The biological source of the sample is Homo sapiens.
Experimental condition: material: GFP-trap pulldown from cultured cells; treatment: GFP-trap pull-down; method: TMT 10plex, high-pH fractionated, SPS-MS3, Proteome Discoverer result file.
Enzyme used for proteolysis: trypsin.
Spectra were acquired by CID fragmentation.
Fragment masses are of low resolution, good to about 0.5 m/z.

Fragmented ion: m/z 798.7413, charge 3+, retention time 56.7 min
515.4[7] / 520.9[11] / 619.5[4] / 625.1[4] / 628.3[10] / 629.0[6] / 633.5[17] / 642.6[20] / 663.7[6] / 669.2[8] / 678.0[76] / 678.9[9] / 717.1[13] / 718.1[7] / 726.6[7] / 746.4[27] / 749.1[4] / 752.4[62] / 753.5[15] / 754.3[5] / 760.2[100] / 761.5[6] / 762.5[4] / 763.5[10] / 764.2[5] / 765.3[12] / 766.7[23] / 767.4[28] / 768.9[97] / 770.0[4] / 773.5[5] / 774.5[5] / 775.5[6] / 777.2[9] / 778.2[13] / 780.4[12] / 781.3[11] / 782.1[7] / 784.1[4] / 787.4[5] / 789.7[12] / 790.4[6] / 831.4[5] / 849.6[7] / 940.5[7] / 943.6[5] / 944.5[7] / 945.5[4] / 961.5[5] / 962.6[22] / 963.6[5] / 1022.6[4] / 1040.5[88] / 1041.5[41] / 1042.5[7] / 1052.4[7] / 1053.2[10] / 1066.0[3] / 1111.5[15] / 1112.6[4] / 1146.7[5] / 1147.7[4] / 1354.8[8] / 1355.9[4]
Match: [+229.1629]-SLSSTGSLPSHAPPSEDAATPR [probable, 90%]
Modifications: a TMT 6/10/11-plex tag on the N-terminus; Elemental formula: C98[13C]4H165N28[15N]O37; Calculated monoisotopic mass: 2393.2026 Da; Explained intensity: 40%; Cleavages seen: 7 of 21; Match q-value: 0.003; Protein: Rho GTPase-activating protein 7 (DLC1, Q96QB1); Protein positions: 596-617; Taxon: Homo sapiens; Neutral mass: 2393.202 Da; Stretches of unproven order: S1-S7, P9-S10, P14-D17, A18-R22
Fragment ions:
y(5)	515.4
y(10)^2	520.9
b(11)-H2O^2	633.5
b(11)^2	642.6
b(12)^2	678.0
y(14)^2	717.1
b(13)^2	726.6
y(15)^2	773.5
b(7)-H2O	831.4
b(7)	849.6
b(17)^2	940.5
b(8)-H2O	944.5
b(8)-H2O 13C	945.5
b(8)	962.6
b(8) 13C	963.6
y(10)	1040.5
y(10) 13C	1041.5
b(20)-H2O^2	1053.2
y(11)	1111.5
y(11) 13C	1112.6
b(10)	1146.7
b(10) 13C	1147.7
b(12)	1354.8
b(12) 13C	1355.9